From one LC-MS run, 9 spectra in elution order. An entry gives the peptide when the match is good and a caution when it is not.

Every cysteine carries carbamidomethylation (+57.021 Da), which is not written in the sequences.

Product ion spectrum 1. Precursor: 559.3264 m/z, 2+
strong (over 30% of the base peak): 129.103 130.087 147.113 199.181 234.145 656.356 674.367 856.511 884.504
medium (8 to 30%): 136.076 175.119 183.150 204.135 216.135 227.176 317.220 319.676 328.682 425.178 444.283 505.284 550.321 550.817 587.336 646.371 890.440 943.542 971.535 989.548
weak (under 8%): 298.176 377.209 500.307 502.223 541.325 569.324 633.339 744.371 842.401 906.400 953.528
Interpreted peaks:
| m/z | ion |
|---|---|
| 147.113 | y1 |
| 234.145 | y2 |
| 444.283 | y4 |
| 500.307 | b4 |
| 587.336 | b5 |
| 674.367 | b6 |
| 884.504 | b8 |
| 971.535 | b9 |
| 129.103 | y1-H2O |
| 130.087 | y1-NH3 |
| 216.135 | y2-H2O |
| 569.324 | b5-H2O |
| 656.356 | b6-H2O |
| 328.682 | b6-H2O++ |
| 377.209 | b7-H2O++ |
| 953.528 | b9-H2O |
| 646.371 | a6 |
| 856.511 | a8 |
| 943.542 | a9 |
| 550.321 | p-H2O++ |
| 550.817 | p-NH3++ |
| 298.176 | int. SPL |
Proposed sequence: RVLMSSPLSK (confidence 0.99)
Calculated mass: 1116.6325 Da
Explained intensity: 76%
Further peaks fit a co-eluting peptide: LIEQQGMIGK [z=2] - y2 204.135, b2 227.176, y3 317.220, y5 505.284, y6 633.339, y8 890.440

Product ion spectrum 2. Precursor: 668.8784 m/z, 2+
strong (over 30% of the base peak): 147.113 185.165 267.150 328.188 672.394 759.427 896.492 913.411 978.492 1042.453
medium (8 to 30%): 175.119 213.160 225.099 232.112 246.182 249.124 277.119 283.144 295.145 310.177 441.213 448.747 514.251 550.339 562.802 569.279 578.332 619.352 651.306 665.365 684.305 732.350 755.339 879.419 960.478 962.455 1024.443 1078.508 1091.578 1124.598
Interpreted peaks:
| m/z | ion |
|---|---|
| 147.113 | y1 |
| 246.182 | y2 |
| 672.394 | y6 |
| 759.427 | y7 |
| 896.492 | y8 |
| 448.747 | y8++ |
| 1124.598 | y10 |
| 562.802 | y10++ |
| 213.160 | b2 |
| 328.188 | b3 |
| 578.332 | b5 |
| 665.365 | b6 |
| 978.492 | b9 |
| 1091.578 | b10 |
| 310.177 | b3-H2O |
| 960.478 | b9-H2O |
| 185.165 | a2 |
| 550.339 | a5 |
| 225.099 | int. HS |
Proposed sequence: VIDLHSPSEIVK (confidence 0.99)
Calculated mass: 1335.7398 Da
Explained intensity: 57%
Further peaks fit a co-eluting peptide: FFEGTADQMYK [z=2] - b2 295.145, y4 569.279, y5 684.305, y6 755.339, y8 913.411, y9 1042.453

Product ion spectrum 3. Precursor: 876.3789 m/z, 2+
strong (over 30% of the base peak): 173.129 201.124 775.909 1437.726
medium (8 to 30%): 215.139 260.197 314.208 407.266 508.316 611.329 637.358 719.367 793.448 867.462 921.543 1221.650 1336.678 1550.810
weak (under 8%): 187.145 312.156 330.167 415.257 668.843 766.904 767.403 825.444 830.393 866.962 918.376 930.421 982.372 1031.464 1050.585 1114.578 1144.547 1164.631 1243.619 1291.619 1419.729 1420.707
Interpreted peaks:
| m/z | ion |
|---|---|
| 982.372 | y8 |
| 918.376 | y8-CH4SO |
| 1031.464 | y9-CH4SO |
| 1144.547 | y10-CH4SO |
Proposed sequence: GWDQGLLGM[Oxidation]CEGEQR (confidence 0.60)

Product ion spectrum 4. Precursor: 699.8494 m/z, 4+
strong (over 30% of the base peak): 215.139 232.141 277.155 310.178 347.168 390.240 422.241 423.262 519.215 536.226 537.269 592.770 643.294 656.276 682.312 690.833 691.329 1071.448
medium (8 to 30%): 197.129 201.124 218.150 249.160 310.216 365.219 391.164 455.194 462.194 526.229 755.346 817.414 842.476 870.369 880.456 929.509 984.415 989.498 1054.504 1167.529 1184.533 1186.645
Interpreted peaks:
| m/z | ion |
|---|---|
| 218.150 | y2 |
| 817.414 | y16++ |
| 989.498 | y20++ |
| 201.124 | y2-NH3 |
Proposed sequence: AGAEYVVESTGVFTTTDKASAHLEGGAK (confidence 0.60)

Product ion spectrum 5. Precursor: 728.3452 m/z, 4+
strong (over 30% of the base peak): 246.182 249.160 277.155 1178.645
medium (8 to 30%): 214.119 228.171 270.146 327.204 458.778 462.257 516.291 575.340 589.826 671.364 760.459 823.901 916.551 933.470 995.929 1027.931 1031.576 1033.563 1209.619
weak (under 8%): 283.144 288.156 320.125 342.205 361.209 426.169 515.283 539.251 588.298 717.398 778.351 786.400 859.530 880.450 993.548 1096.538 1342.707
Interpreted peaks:
| m/z | ion |
|---|---|
| 516.291 | y4 |
| 1027.931 | y16++ |
| 288.156 | b3 |
| 995.929 | y16-CH4SO++ |
| 270.146 | b3-H2O |
Proposed sequence: SSILLDVKPWDDETDM[Oxidation]KEM[Oxidation]ENQVR (confidence 0.60)

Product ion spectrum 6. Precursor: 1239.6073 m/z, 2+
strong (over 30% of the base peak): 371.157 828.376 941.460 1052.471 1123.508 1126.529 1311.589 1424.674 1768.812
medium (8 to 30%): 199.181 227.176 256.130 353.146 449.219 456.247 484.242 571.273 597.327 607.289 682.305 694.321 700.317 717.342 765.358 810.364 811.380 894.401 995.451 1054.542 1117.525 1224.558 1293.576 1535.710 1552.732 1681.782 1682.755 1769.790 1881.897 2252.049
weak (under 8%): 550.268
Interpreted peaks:
| m/z | ion |
|---|---|
| 449.219 | y4 |
| 550.268 | y5 |
| 607.289 | y6 |
| 694.321 | y7 |
| 765.358 | y8 |
| 894.401 | y9 |
| 995.451 | y10 |
| 1052.471 | y11 |
| 1123.508 | y12 |
| 1224.558 | y13 |
| 1311.589 | y14 |
| 1424.674 | y15 |
| 1552.732 | y16 |
| 1681.782 | y17 |
| 1768.812 | y18 |
| 1881.897 | y19 |
| 2252.049 | y23 |
| 1126.529 | y23++ |
| 227.176 | b2 |
| 597.327 | b6 |
| 1054.542 | b10 |
| 1293.576 | y14-H2O |
| 1535.710 | y16-NH3 |
| 1117.525 | y23-H2O++ |
| 199.181 | a2 |
| 256.130 | int. PAS |
| 371.157 | int. PASD |
| 484.242 | int. PASDL |
| 571.273 | int. PASDLS |
Proposed sequence: IIPASDLSEQISTAGTEASGTGNMK (confidence 0.99)
Calculated mass: 2477.1955 Da
Explained intensity: 80%

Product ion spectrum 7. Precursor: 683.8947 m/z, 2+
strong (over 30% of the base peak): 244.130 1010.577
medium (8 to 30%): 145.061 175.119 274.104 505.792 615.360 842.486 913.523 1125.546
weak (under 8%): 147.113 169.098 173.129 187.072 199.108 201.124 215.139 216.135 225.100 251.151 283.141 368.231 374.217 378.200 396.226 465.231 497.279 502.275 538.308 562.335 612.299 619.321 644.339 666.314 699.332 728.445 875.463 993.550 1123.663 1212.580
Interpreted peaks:
| m/z | ion |
|---|---|
| 175.119 | y1 |
| 374.217 | y3 |
| 502.275 | y4 |
| 615.360 | y5 |
| 728.445 | y6 |
| 842.486 | y7 |
| 913.523 | y8 |
| 1010.577 | y9 |
| 505.792 | y9++ |
| 1123.663 | y10 |
| 562.335 | y10++ |
| 145.061 | b2 |
| 244.130 | b3 |
| 993.550 | y9-NH3 |
| 497.279 | y9-NH3++ |
| 216.135 | a3 |
| 169.098 | int. PA |
| 283.141 | int. PAN |
| 396.226 | int. LPAN |
Proposed sequence: SGVLPANLLQAQR (confidence 0.99)
Calculated mass: 1365.7728 Da
Explained intensity: 73%

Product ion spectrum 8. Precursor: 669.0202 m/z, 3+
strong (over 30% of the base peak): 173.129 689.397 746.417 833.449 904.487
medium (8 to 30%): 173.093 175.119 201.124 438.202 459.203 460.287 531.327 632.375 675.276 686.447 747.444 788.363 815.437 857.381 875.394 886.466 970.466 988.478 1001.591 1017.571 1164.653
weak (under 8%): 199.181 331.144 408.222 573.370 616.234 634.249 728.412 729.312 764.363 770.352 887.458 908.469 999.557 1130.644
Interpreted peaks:
| m/z | ion |
|---|---|
| 175.119 | y1 |
| 460.287 | y4 |
| 531.327 | y5 |
| 632.375 | y6 |
| 689.397 | y7 |
| 746.417 | y8 |
| 833.449 | y9 |
| 904.487 | y10 |
| 1017.571 | y11 |
| 1130.644 | y12 |
| 201.124 | b2 |
| 634.249 | b6 |
| 875.394 | b8 |
| 988.478 | b9 |
| 728.412 | y8-H2O |
| 815.437 | y9-H2O |
| 408.222 | y9-H2O++ |
| 887.458 | y10-NH3 |
| 999.557 | y11-H2O |
| 857.381 | b8-H2O |
| 970.466 | b9-H2O |
| 173.129 | a2 |
| 173.093 | int. TA |
| 331.144 | int. CGL |
| 459.203 | int. CGLQ |
Proposed sequence: SLSECGLQLIASGGTATALR (confidence 0.99)
Calculated mass: 2004.0310 Da
Explained intensity: 81%

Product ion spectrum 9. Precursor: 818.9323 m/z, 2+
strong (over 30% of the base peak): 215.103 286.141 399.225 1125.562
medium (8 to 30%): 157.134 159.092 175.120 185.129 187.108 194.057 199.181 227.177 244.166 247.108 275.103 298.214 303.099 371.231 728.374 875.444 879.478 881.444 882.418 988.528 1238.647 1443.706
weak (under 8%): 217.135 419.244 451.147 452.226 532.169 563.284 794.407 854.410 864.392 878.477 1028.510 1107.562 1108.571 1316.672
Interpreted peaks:
| m/z | ion |
|---|---|
| 244.166 | y2 |
| 794.407 | y8 |
| 881.444 | y9 |
| 1028.510 | y10 |
| 1125.562 | y11 |
| 563.284 | y11++ |
| 1238.647 | y12 |
| 215.103 | b2 |
| 286.141 | b3 |
| 399.225 | b4 |
| 187.108 | a2 |
| 371.231 | a4 |
| 157.134 | int. AI-CO |
| 185.129 | int. AI |
| 199.181 | int. IL-CO |
| 227.177 | int. IL |
| 298.214 | int. AIL |
Proposed sequence: DVAILPFSSGTTGFPK (confidence 0.99)
Calculated mass: 1635.8508 Da
Explained intensity: 65%

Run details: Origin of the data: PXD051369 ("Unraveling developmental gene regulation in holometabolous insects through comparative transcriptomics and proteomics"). The biological source of the sample is Bombyx mori. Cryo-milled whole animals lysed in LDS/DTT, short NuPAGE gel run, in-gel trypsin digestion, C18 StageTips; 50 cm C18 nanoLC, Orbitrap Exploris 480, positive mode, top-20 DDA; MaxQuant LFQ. Recorded for this sample: material: whole animal; time: pupa, day 3 post-pupation; stage: pupa. Protein digestion was performed with trypsin. Instrument used: Orbitrap Exploris 480. Fragmentation used: HCD.